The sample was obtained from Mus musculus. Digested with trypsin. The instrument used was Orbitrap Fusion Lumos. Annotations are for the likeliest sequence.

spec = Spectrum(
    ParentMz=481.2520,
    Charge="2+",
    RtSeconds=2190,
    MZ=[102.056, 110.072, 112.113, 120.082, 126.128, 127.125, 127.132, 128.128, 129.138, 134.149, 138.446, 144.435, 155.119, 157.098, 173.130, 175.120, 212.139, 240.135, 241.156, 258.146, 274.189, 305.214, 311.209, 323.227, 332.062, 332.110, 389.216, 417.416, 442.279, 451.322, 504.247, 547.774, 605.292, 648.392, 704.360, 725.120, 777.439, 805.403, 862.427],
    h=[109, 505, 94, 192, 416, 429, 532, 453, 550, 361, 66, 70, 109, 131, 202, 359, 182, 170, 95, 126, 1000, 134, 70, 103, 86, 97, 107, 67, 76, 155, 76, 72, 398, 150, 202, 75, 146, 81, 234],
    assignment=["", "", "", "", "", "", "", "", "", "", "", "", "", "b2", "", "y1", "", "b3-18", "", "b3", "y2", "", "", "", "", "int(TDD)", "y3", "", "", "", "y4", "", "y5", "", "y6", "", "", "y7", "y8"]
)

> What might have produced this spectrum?
VGTVTDDVR (prob. 0.99)

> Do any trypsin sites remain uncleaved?
No missed cleavages.

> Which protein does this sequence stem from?
Large ribosomal subunit protein eL18 (Rpl18, P35980), residues 83 to 91.

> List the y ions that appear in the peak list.
y1, y2, y3, y4, y5, y6, y7 and y8.